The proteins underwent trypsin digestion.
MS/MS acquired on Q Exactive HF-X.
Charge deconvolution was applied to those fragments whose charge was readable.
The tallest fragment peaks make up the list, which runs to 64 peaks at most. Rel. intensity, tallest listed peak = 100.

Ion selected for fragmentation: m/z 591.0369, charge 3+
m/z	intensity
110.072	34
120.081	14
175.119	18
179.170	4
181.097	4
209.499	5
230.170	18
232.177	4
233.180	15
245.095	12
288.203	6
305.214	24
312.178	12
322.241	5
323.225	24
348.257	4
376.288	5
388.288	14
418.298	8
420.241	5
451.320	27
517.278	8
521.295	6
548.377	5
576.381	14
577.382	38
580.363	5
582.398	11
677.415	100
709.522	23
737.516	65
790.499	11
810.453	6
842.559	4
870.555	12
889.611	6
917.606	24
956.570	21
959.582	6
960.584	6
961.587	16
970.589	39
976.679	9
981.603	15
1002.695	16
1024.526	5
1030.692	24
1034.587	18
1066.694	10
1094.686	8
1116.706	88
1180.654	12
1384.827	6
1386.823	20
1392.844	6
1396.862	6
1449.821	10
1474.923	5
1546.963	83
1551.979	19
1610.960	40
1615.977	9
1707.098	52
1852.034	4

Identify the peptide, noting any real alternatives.
(tmtpro)-K(tmtpro)PM(ox)IPEK(tmtpro) [near certain]

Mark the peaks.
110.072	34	?
120.081	14	?
175.119	18	?
179.170	4	?
181.097	4	?
209.499	5	?
230.170	18	?
232.177	4	?
233.180	15	?
245.095	12	?
288.203	6	?
305.214	24	whole tag
312.178	12	?
322.241	5	?
323.225	24	?
348.257	4	?
376.288	5	?
388.288	14	?
418.298	8	?
420.241	5	?
451.320	27	y1
517.278	8	?
521.295	6	?
548.377	5	?
576.381	14	?
577.382	38	?
580.363	5	y2
582.398	11	?
677.415	100	y3
709.522	23	a1
737.516	65	b1
790.499	11	y4
810.453	6	?
842.559	4	?
870.555	12	?
889.611	6	?
917.606	24	b3-CH4SO
956.570	21	?
959.582	6	?
960.584	6	?
961.587	16	?
970.589	39	y6-CH4SO
976.679	9	?
981.603	15	b3
1002.695	16	?
1024.526	5	?
1030.692	24	b4-CH4SO
1034.587	18	y6
1066.694	10	a4
1094.686	8	b4
1116.706	88	?
1180.654	12	?
1384.827	6	?
1386.823	20	?
1392.844	6	?
1396.862	6	?
1449.821	10	?
1474.923	5	?
1546.963	83	?
1551.979	19	?
1610.960	40	?
1615.977	9	?
1707.098	52	?
1852.034	4	?

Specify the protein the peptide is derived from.
HCLS1-binding protein 3 (HS1BP3, A0A9F2R6C3), residues 338 to 344.

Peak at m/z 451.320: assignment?
The signal at m/z 451.320 is annotated y1: the last residue (K), charge 1+.